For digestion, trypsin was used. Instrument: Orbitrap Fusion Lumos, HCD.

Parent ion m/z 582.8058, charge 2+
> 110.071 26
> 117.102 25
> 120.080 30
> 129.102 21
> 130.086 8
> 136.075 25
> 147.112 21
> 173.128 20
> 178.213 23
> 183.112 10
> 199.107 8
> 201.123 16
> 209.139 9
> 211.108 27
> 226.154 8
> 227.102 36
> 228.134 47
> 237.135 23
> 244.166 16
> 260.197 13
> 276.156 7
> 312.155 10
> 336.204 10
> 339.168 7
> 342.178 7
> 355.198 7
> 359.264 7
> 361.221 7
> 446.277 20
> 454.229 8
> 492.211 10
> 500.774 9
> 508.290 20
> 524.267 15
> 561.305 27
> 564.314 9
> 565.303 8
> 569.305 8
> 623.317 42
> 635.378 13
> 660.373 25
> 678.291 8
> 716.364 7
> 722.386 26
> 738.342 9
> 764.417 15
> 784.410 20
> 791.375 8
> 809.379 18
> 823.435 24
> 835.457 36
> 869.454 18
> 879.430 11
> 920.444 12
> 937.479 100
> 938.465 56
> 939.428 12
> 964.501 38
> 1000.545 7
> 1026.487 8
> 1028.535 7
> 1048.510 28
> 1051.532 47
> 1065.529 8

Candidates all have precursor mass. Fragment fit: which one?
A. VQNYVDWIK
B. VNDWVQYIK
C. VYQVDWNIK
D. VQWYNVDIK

(A)

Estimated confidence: 0.99
Peak labels: y1-H2O (129.102); y1-NH3 (130.086); imm(Y) (136.075); y1 (147.112); b2-NH3 (211.108); b2 (228.134); y2 (260.197); b3 (342.178); y3 (446.277); internal-NYVD (492.211); y8-H2O++ (524.267); y4 (561.305); y5 (660.373); y6 (823.435); y7-NH3 (920.444); y7 (937.479); y8-NH3 (1048.510); y8 (1065.529)